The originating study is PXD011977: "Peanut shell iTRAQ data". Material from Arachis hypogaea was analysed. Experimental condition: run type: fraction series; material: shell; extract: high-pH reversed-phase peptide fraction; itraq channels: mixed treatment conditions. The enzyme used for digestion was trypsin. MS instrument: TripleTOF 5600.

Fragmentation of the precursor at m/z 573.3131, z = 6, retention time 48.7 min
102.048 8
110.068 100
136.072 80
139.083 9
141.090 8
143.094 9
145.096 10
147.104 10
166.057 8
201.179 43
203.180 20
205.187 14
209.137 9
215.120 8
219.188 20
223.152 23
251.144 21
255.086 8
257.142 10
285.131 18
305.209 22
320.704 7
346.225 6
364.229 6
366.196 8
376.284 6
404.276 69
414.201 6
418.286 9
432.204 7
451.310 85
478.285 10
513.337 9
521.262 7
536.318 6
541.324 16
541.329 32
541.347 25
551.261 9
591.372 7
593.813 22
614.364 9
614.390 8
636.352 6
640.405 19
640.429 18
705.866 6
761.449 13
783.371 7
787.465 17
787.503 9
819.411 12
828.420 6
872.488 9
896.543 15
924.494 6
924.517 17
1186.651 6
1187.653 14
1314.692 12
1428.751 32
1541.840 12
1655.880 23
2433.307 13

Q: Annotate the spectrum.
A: 451.310 = y1, 614.390 = y2, 761.449 = y3, 404.276 = b1, 541.347 = b2, 640.405 = b3, 320.704 = b3 2+, 787.465 = b4, 924.517 = b5, 1186.651 = b7, 593.813 = b7 2+, 1314.692 = b8, 1428.751 = b9, 1541.840 = b10, 1655.880 = b11, 828.420 = b11 2+, 872.488 = y4-H2O, 705.866 = b9-H2O 2+, 376.284 = a1, 513.337 = a2, 896.543 = a5, 432.204 = internal FHF, 521.262 = internal HVFH, 305.209 = cleaved tag

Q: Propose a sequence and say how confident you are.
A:
- [+304.2054]-VHVFHFDQNLNLLHIGNEIEFYK[+304.2054] | 99%

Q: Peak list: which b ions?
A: b1, b2, b3, b4, b5, b7, b8, b9, b10 and b11.

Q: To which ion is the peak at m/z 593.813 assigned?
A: Ion b7 2+ is the peak at m/z 593.813: the first 7 residues (VHVFHFD), charge 2+.

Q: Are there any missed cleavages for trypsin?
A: There are none.